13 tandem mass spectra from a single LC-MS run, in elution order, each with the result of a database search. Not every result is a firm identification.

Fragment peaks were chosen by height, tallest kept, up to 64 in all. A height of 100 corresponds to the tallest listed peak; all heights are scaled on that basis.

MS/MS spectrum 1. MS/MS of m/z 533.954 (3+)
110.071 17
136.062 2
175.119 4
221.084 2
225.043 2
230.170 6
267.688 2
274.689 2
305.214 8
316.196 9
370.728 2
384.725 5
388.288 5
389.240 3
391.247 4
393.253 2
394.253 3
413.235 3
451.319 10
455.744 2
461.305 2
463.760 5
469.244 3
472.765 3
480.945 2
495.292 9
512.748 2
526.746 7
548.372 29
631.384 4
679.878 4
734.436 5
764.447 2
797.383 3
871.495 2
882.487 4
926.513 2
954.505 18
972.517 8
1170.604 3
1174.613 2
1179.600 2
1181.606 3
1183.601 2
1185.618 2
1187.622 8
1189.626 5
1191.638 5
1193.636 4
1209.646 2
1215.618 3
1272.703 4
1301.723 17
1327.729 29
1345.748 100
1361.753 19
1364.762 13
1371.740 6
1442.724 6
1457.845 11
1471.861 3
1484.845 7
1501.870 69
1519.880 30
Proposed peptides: {"(+304.21)-RTS(+79.97)HGEPK(+304.21)": "65%", "(+304.21)-RT(+79.97)SHGEPK(+304.21)": "30%"}
The peaks do not settle the modification site.
Identified fragments (first sequence):
  451.319 y1
  548.372 y2
  274.689 y2^2
  734.436 y4
  871.495 y5
  526.746 b6^2
  631.384 b3-H3PO4
  316.196 b3-H3PO4^2
  384.725 b4-H3PO4^2
  413.235 b5-H3PO4^2
  954.505 b6-H3PO4
  110.071 imm(H)
  305.214 intact tag

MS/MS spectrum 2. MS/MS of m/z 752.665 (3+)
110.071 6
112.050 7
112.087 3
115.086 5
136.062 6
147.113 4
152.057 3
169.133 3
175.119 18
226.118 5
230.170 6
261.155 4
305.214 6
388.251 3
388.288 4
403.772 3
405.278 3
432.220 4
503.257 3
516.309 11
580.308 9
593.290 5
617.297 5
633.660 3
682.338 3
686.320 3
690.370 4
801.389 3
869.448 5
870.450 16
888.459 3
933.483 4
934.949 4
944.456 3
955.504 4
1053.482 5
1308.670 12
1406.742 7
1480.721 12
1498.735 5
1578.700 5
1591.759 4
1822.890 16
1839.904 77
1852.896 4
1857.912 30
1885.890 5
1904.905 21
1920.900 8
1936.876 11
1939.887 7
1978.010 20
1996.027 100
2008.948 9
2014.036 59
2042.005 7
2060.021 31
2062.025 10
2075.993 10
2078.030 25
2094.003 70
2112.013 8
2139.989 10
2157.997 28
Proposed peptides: {"(+304.21)-M(+15.99)QPQS(+79.97)SGSLRS(+79.97)NAGAER": "40%", "(+304.21)-M(+15.99)QPQSSGS(+79.97)LRS(+79.97)NAGAER": "25%", "(+304.21)-M(+15.99)QPQSS(+79.97)GSLRS(+79.97)NAGAER": "20%"}
The peaks do not settle the modification site.
Identified fragments (first sequence):
  175.119 y1
  432.220 y4
  503.257 y5
  617.297 y6
  1053.482 y9
  580.308 b2
  686.320 y7-H3PO4
  955.504 y9-H3PO4
  1578.700 y15-H3PO4
  516.309 b2-CH4SO
  112.087 imm(R-NH3)
  305.214 intact tag

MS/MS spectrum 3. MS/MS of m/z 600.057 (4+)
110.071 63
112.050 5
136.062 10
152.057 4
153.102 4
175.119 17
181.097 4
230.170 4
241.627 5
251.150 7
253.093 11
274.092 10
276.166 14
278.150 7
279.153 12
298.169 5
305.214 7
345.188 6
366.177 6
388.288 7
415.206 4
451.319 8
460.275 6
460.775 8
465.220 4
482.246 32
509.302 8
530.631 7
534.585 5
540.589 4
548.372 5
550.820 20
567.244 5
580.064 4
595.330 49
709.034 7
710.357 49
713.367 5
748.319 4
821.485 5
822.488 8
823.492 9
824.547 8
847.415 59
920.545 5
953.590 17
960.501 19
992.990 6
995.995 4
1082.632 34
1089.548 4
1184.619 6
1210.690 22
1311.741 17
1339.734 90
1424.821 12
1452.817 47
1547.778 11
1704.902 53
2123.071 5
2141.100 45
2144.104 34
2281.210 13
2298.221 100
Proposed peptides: {"(+304.21)-SK(+304.21)EEQELHDIHS(+79.97)TR": "98%"}
Protein match: Neuronal membrane glycoprotein M6-a (Gpm6a, Q812E9) | Protein positions: 256-269 | Stretches of unproven order: S1-K2, I10-S12
Identified fragments:
  175.119 y1
  276.166 y2
  824.547 b2
  953.590 b3
  1082.632 b4
  1210.690 b5
  1339.734 b6
  1452.817 b7
  530.631 b8^3
  1704.902 b9
  345.188 y3-H3PO4
  482.246 y4-H3PO4
  241.627 y4-H3PO4^2
  595.330 y5-H3PO4
  298.169 y5-H3PO4^2
  710.357 y6-H3PO4
  847.415 y7-H3PO4
  960.501 y8-H3PO4
  1089.548 y9-H3PO4
  1311.741 a6
  1424.821 a7
  251.150 int LH
  253.093 int HD
  366.177 int LHD
  110.071 imm(H)
  305.214 intact tag

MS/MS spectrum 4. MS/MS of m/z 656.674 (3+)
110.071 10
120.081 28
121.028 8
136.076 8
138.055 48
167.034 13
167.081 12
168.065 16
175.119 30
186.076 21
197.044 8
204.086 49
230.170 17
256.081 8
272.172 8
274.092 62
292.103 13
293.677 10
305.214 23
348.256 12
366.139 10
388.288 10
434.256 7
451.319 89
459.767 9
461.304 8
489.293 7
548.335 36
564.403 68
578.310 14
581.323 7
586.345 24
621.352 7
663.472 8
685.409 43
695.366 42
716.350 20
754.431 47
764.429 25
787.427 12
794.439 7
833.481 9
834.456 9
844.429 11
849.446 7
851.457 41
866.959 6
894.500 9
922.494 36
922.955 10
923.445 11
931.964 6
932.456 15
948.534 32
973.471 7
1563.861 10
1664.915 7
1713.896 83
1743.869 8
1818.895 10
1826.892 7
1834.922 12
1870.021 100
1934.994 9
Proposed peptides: {"(+304.21)-EFGGVGAPPS(+79.97)PGVTRR": "98%"}
Protein match: Synaptojanin-1 (Synj1, Q62910) | Protein positions: 1138-1153 | Stretches of unproven order: P8-S10, P11-R15
Identified fragments:
  175.119 y1
  685.409 y6
  434.256 b1
  581.323 b2
  695.366 b4
  794.439 b5
  851.457 b6
  922.494 b7
  754.431 y7-H3PO4
  948.534 y9-H3PO4
  894.500 a7
  120.081 imm(F)
  305.214 intact tag

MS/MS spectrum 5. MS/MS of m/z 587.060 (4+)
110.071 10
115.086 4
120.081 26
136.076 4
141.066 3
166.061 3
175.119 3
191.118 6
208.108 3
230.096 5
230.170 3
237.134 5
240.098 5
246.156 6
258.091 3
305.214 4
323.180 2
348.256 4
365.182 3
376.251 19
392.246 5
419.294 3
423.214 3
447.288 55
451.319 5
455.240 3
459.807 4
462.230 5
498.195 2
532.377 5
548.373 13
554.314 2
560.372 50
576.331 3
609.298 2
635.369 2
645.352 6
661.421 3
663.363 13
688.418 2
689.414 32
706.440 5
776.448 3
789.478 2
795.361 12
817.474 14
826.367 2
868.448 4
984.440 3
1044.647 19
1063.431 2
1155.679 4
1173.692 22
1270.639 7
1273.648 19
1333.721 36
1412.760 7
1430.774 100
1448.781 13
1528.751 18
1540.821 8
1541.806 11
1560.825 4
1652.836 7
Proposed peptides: {"(+304.21)-AALEQPC(+57.02)EGS(+79.97)LTRPK(+304.21)": "95%"}
Protein match: Complexin-2 (Cplx2, P84087) | Protein positions: 84-98 | Stretches of unproven order: P6-S10, L11-R13
Identified fragments:
  451.319 y1
  548.373 y2
  459.807 y5^2
  1528.751 y10
  376.251 b1
  447.288 b2
  560.372 b3
  689.414 b4
  817.474 b5
  1044.647 y7-H3PO4
  1173.692 y8-H3PO4
  1333.721 y9-H3PO4
  1430.774 y10-H3PO4
  348.256 a1
  419.294 a2
  532.377 a3
  661.421 a4
  789.478 a5
  230.096 int PC(+57.02)-CO
  258.091 int PC(+57.02)
  305.214 intact tag

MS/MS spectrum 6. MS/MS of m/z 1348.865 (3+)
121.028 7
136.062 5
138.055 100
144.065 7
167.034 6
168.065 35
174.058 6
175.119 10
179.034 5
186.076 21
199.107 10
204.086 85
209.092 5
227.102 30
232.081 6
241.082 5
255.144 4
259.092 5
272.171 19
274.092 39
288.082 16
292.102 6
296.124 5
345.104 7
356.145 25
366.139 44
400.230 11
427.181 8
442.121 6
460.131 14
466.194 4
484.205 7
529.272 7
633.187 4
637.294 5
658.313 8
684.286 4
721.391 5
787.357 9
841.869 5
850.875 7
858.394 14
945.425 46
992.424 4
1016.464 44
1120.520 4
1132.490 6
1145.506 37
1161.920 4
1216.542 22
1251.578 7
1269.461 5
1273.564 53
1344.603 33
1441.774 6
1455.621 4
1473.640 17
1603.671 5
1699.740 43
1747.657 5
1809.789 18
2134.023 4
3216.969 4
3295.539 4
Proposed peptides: {"(+42.01)-MDGDGDPESVSHPEEAS(+79.97)PEEQPEEAGAEASAEEEQPR": "85%", "(+42.01)-MDGDGDPES(+79.97)VSHPEEASPEEQPEEAGAEASAEEEQPR": "5%", "(+42.01)-MDGDGDPESVS(+79.97)HPEEASPEEQPEEAGAEASAEEEQPR": "5%"}
The peaks do not settle the modification site.
Protein match: F-box only protein 2 (Fbxo2, A6IU64) | Protein positions: 1-37 | Stretches of unproven order: D2-D6, P7-H12, P13-Q21, P22-E23
Identified fragments (first sequence):
  175.119 y1
  272.171 y2
  400.230 y3
  529.272 y4
  658.313 y5
  787.357 y6
  858.394 y7
  945.425 y8
  1016.464 y9
  1145.506 y10
  1216.542 y11
  1273.564 y12
  1344.603 y13
  1473.640 y14
  1699.740 y16
  174.058 b1
  633.187 b6
  1269.461 b12
  255.144 y2-NH3
  1455.621 y14-H2O
  1809.789 y17-H2O
  199.107 int PE-CO
  209.092 int PE-H2O
  227.102 int PE
  241.082 int EE-H2O
  259.092 int EE
  288.082 int DGD
  345.104 int DGDG
  356.145 int PEE
  427.181 int PEEA
  484.205 int PEEQ
  637.294 int PESVSH

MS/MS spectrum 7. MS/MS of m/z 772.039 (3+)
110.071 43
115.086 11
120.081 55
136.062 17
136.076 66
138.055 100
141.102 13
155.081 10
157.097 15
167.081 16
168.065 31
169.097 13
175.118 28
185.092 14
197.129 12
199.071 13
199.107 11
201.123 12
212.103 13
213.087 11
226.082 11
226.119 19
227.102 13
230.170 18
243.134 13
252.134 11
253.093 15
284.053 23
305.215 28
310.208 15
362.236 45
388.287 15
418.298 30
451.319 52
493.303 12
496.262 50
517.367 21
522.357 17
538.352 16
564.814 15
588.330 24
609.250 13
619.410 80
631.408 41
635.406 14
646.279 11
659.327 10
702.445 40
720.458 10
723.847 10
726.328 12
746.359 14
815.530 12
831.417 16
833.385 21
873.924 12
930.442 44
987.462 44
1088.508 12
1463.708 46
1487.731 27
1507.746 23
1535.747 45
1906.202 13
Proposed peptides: {"(+304.21)-LVNALS(+79.97)EDTGPSSYPSHR": "99%"}
Protein match: Chemerin-like receptor 1 (Cmklr1, O35786) | Protein positions: 333-350 | Stretches of unproven order: S6-D8, P15-H17
Identified fragments:
  175.118 y1
  496.262 y4
  659.327 y5
  746.359 y6
  833.385 y7
  930.442 y8
  987.462 y9
  1088.508 y10
  418.298 b1
  517.367 b2
  631.408 b3
  702.445 b4
  815.530 b5
  1463.708 b11-H2O
  110.071 imm(H)
  136.076 imm(Y)
  305.215 intact tag

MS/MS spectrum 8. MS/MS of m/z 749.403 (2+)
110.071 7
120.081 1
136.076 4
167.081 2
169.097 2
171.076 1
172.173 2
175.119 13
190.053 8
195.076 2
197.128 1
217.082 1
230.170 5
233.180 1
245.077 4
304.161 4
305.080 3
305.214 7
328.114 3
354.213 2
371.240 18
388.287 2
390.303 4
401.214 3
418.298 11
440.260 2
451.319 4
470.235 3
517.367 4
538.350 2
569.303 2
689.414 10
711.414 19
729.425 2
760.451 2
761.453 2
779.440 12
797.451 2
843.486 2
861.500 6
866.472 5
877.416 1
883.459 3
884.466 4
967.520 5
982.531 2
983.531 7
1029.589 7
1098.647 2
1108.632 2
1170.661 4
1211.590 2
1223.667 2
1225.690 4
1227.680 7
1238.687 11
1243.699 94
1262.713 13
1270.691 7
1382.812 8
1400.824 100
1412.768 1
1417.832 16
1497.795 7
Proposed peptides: {"(+304.21)-LVGDATVS(+79.97)PVR": "99%"}
Protein match: D-aspartate oxidase (Ddo, D3ZDM7) | Protein positions: 190-200 | Stretches of unproven order: G3-D4, V7-S8, P9-V10
Identified fragments:
  175.119 y1
  371.240 y3
  418.298 b1
  517.367 b2
  689.414 b4
  760.451 b5
  861.500 b6
  354.213 y3-NH3
  440.260 y4-H3PO4
  711.414 y7-H3PO4
  883.459 y9-H3PO4
  982.531 y10-H3PO4
  843.486 b6-H2O
  1029.589 b8-H3PO4
  390.303 a1
  1497.795 prec
  305.214 intact tag

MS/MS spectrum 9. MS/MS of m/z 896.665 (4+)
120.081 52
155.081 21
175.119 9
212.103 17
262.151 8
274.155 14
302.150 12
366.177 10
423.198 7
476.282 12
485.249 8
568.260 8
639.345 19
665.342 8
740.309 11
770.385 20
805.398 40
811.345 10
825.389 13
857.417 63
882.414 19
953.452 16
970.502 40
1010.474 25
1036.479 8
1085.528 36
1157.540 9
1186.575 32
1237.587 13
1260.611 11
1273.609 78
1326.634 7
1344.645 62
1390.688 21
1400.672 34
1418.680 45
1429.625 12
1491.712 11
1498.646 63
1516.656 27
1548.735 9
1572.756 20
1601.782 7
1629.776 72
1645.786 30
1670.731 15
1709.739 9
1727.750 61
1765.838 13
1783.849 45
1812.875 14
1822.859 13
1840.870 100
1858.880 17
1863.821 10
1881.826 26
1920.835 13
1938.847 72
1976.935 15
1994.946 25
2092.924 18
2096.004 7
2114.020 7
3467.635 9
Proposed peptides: {"(+304.21)-GSSEAS(+79.97)PSRDASPGGPGGPGFASTDISMYTLSR": "95%"}
Protein match: Voltage-dependent calcium channel gamma-8 subunit (Cacng8, Q8VHW5) | Protein positions: 279-311 | Stretches of unproven order: G1-E4, A5-A11, P13-G14, P16-G17, T30-L31
Identified fragments:
  175.119 y1
  262.151 y2
  476.282 y4
  639.345 y5
  770.385 y6
  857.417 y7
  970.502 y8
  1085.528 y9
  1186.575 y10
  1273.609 y11
  1344.645 y12
  1491.712 y13
  1548.735 y14
  1645.786 y15
  665.342 b4
  1429.625 b11
  1516.656 b12
  1670.731 b14
  1727.750 b15
  1881.826 b17
  1938.847 b18
  2092.924 b20
  1326.634 y12-H2O
  805.398 b6-H3PO4
  1260.611 b10-H3PO4
  1418.680 b12-H3PO4
  1498.646 b12-H2O
  1572.756 b14-H3PO4
  1629.776 b15-H3PO4
  1709.739 b15-H2O
  1783.849 b17-H3PO4
  1863.821 b17-H2O
  1840.870 b18-H3PO4
  1920.835 b18-H2O
  1994.946 b20-H3PO4
  155.081 int PG
  212.103 int PGG
  302.150 int PGF
  366.177 int PGGPG
  423.198 int PGGPGG
  120.081 imm(F)

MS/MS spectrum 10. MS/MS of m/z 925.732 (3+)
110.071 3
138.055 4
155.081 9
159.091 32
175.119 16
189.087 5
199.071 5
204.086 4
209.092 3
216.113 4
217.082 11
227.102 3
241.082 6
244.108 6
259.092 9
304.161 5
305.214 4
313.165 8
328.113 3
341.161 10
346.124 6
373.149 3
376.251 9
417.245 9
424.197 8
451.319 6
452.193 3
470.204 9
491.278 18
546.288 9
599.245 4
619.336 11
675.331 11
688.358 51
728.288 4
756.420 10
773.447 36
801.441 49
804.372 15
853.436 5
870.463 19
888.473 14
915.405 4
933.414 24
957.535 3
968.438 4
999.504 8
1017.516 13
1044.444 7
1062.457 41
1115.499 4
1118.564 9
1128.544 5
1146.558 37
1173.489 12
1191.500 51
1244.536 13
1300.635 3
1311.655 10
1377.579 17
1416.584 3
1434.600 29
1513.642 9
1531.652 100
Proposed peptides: {"(+304.21)-ADQS(+79.97)ISEEPGWEEEEEELER": "98%"}
Protein match: BSD domain containing 1 (Bsdc1, A0A8I6AS17) | Protein positions: 218-237 | Stretches of unproven order: S4-E7
Identified fragments:
  175.119 y1
  304.161 y2
  417.245 y3
  546.288 y4
  675.331 y5
  804.372 y6
  933.414 y7
  1062.457 y8
  1191.500 y9
  1377.579 y10
  1434.600 y11
  1531.652 y12
  376.251 b1
  491.278 b2
  619.336 b3
  1115.499 b7
  1244.536 b8
  915.405 y7-H2O
  1044.444 y8-H2O
  1173.489 y9-H2O
  1416.584 y11-H2O
  1513.642 y12-H2O
  688.358 b4-H3PO4
  801.441 b5-H3PO4
  888.473 b6-H3PO4
  968.438 b6-H2O
  1017.516 b7-H3PO4
  1146.558 b8-H3PO4
  1300.635 b10-H3PO4
  155.081 int PG
  189.087 int SE-CO
  199.071 int SE-H2O
  209.092 int EP-H2O
  216.113 int GW-CO
  217.082 int SE
  227.102 int EP
  241.082 int EE-H2O
  244.108 int GW
  259.092 int EE
  328.113 int SEE-H2O
  341.161 int PGW
  346.124 int SEE
  373.149 int GWE
  470.204 int EPGW
  599.245 int PGWEE
  728.288 int PGWEEE
  159.091 imm(W)
  305.214 intact tag

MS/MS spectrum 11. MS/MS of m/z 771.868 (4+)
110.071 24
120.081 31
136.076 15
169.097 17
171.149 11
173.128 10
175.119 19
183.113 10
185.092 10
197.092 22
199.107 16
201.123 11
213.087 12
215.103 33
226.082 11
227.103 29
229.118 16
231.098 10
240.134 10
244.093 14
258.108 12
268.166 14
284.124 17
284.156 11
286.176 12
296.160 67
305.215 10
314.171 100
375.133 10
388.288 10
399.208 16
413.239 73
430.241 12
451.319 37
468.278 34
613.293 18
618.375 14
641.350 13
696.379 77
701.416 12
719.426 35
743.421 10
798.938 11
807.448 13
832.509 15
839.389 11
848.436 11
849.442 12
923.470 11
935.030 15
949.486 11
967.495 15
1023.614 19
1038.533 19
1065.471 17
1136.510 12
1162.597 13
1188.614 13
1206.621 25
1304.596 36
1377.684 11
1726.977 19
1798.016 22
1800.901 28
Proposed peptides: {"(+42.01)-ATVVVEATEPEPSGSIGNPAATTS(+79.97)PSLSHR": "65%", "(+42.01)-ATVVVEATEPEPSGSIGNPAAT(+79.97)TSPSLSHR": "15%", "(+42.01)-ATVVVEATEPEPSGSIGNPAATT(+79.97)SPSLSHR": "10%"}
The peaks do not settle the modification site.
Protein match: Microtubule-associated protein 1B (Map1b, P15205) | Protein positions: 2-31
Identified fragments (first sequence):
  175.119 y1
  399.208 y3
  696.379 y6
  1065.471 y9
  1136.510 y10
  1304.596 y12
  215.103 b2
  314.171 b3
  413.239 b4
  641.350 b6
  967.495 y9-H3PO4
  1038.533 y10-H3PO4
  1206.621 y12-H3PO4
  1377.684 y14-H3PO4
  197.092 b2-H2O
  296.160 b3-H2O
  286.176 a3
  169.097 int PA
  173.128 int TV-CO
  183.113 int TV-H2O
  185.092 int PS
  199.107 int EP-CO
  201.123 int TV
  213.087 int TE-H2O
  227.103 int EP
  229.118 int VE
  231.098 int TE
  240.134 int PAA
  110.071 imm(H)

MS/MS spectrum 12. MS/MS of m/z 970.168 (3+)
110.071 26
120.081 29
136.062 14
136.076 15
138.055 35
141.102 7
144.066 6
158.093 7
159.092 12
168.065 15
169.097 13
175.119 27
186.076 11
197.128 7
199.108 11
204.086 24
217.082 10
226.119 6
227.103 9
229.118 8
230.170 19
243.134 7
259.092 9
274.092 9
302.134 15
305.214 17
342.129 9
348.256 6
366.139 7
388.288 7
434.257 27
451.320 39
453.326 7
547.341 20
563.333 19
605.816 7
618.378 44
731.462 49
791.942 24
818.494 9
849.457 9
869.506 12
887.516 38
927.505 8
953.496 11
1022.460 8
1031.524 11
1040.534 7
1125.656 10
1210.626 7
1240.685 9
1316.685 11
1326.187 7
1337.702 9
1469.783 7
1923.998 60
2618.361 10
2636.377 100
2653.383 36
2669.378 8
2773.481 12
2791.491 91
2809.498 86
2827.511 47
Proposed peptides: {"(+304.21)-ELALSS(+79.97)PEDLTQDFEELK(+304.21)R": "99%"}
Stretches of unproven order: P7-E8, T11-Q12, F14-K18
Identified fragments:
  175.119 y1
  1125.656 y6
  563.333 y6^2
  1240.685 y7
  1469.783 y9
  791.942 y10^2
  849.457 y11^2
  1923.998 y13
  434.257 b1
  547.341 b2
  618.378 b3
  731.462 b4
  818.494 b5
  158.093 y1-NH3
  953.496 y13-H2O^2
  1040.534 y15-H3PO4^2
  887.516 b6-H3PO4
  2636.377 b18-H3PO4
  199.108 int PE-CO
  227.103 int PE
  229.118 int DL
  243.134 int EL
  259.092 int EE
  342.129 int PED
  120.081 imm(F)
  305.214 intact tag

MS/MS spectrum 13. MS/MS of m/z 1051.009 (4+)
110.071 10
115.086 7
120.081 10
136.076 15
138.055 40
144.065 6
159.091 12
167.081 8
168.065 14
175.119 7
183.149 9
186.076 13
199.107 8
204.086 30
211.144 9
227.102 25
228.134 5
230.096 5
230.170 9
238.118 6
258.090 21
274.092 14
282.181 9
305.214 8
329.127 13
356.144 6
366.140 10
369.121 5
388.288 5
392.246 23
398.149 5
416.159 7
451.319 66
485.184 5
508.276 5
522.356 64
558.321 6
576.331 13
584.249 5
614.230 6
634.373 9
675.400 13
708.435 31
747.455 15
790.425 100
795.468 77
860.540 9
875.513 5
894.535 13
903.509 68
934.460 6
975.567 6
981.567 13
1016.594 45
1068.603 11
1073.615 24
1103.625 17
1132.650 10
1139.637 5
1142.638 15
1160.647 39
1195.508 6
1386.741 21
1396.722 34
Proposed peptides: {"(+304.21)-SPSVDLLGSPEPLATQQS(+79.97)PEEEEPC(+57.02)ASSVSWAK(+304.21)": "90%", "(+304.21)-SPSVDLLGSPEPLAT(+79.97)QQSPEEEEPC(+57.02)ASSVSWAK(+304.21)": "10%"}
The peaks do not settle the modification site.
Protein match: Mitochondrial antiviral-signaling protein (Mavs, Q66HG9) | Protein positions: 450-482 | Stretches of unproven order: P2-S3, P10-E11, P12-E23, P24-C25
Identified fragments (first sequence):
  451.319 y1
  522.356 y2
  708.435 y3
  795.468 y4
  894.535 y5
  981.567 y6
  1068.603 y7
  1139.637 y8
  1396.722 y10
  392.246 b1
  576.331 b3
  675.400 b4
  790.425 b5
  903.509 b6
  1016.594 b7
  1073.615 b8
  1160.647 b9
  1386.741 b11
  558.321 b3-H2O
  1142.638 b9-H2O
  875.513 a6
  1132.650 a9
  183.149 int PL-CO
  199.107 int PE-CO
  211.144 int PL
  227.102 int PE
  230.096 int PC(+57.02)-CO
  258.090 int PC(+57.02)
  282.181 int PLA
  329.127 int PC(+57.02)A
  356.144 int PEE
  416.159 int PC(+57.02)AS
  485.184 int PEEE
  508.276 int PEPLA
  614.230 int PEEEE
  159.091 imm(W)
  305.214 intact tag

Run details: Taxon: Rattus norvegicus. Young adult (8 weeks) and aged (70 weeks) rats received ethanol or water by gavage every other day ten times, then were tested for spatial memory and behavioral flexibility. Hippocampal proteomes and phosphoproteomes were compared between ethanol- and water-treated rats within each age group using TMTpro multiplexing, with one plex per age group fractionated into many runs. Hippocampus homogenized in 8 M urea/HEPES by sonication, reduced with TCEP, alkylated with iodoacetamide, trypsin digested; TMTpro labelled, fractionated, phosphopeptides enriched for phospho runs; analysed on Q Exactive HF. Conditions of this sample: material: hippocampus; time: young adult (8 weeks old at start); extract: phosphopeptide enrichment; tmt mix: ethanol gavage and water gavage rats; fraction: 3. Peptides were produced with trypsin as the protease. Instrument = Q Exactive HF.